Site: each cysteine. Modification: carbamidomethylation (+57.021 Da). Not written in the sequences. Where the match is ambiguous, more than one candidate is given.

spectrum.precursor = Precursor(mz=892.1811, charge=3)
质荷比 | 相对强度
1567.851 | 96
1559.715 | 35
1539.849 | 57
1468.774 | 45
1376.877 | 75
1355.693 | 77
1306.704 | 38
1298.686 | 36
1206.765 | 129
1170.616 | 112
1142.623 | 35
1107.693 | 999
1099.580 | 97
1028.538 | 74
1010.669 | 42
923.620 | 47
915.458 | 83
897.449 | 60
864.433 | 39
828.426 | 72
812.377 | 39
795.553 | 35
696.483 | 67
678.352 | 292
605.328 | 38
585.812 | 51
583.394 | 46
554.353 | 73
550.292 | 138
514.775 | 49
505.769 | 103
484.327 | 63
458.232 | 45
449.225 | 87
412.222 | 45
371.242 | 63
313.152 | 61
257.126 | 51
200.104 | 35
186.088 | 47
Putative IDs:
1) RELTAGAESLAAQGLVPSGAVLVLPVR (99%)
PTMs: none | Formula: C118H204N34O36 | Theoretical neutral mass: 2673.5177 Da | Precursor mass error: +1.4 ppm | Neutral mass: 2673.521 Da | Order taken from the database: R1-E8, P17-A20, P25-R27
Explained peaks:
- y3+, 371.242
- y4+, 484.327
- y5+, 583.394
- y6+, 696.483
- y7+, 795.553
- y11+, 1107.693
- y11++, 554.353
- y12+, 1206.765
- y14+, 1376.877
- b8+, 828.426
- b9+, 915.458
- b9++, 458.232
- b10+, 1028.538
- b10++, 514.775
- b11+, 1099.580
- b11++, 550.292
- b12+, 1170.616
- b12++, 585.812
- b13+, 1298.686
- b14+, 1355.693
- b14++, 678.352
- b15+, 1468.774
- b16+, 1567.851
- b9-H2O+, 897.449
- b9-H2O++, 449.225
- b10-H2O++, 505.769
- a12+, 1142.623
- a16+, 1539.849
- int(QG), 186.088
- int(AQ), 200.104
- int(AQG), 257.126
- int(PSGA), 313.152
- int(PSGAV), 412.222

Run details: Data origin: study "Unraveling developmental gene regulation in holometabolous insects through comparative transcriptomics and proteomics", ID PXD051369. Sample from Bombyx mori. Conditions of this sample: material: whole animal; time: pupa, day 3 post-pupation; stage: pupa. Protease: trypsin. Data were collected with HCD fragmentation on Orbitrap Exploris 480.